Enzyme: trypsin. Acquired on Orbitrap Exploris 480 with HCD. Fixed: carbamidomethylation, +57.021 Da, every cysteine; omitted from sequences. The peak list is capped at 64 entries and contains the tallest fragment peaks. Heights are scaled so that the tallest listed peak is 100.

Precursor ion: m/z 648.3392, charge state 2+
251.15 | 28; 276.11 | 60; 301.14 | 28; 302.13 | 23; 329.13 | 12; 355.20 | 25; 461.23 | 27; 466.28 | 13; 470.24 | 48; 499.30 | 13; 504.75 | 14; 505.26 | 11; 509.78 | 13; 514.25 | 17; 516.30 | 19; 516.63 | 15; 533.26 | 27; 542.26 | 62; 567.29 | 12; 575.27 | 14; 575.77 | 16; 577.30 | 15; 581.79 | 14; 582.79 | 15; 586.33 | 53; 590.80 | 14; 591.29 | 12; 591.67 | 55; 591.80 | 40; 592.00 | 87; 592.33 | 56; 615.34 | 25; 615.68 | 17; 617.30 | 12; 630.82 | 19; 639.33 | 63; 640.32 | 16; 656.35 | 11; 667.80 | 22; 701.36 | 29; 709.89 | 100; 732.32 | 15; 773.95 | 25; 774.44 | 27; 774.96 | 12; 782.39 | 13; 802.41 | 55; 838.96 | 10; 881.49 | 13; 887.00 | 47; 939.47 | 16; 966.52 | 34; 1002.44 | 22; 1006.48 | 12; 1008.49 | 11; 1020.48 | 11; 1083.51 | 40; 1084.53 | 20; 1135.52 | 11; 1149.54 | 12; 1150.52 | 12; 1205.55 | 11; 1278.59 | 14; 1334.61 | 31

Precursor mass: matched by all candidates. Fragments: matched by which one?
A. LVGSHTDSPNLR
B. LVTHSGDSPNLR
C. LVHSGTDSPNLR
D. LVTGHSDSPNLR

Answer: A, LVGSHTDSPNLR. Matches (b and y ions) = 10 for A, 7 for B, 8 for C and 7 for D.

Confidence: near certain, 99%
Peak identities:
- y8-H2O(2+), 461.23
- y8(2+), 470.24
- y4, 499.30
- b10(2+), 504.75
- y10-H2O(2+), 533.26
- y10(2+), 542.26
- y11-H2O(2+), 582.79
- y5, 586.33
- y11(2+), 591.80
- precursor-H2O(2+), 639.33
- y6, 701.36
- y7, 802.41
- y8, 939.47
- y9-H2O, 1008.49
- y10, 1083.51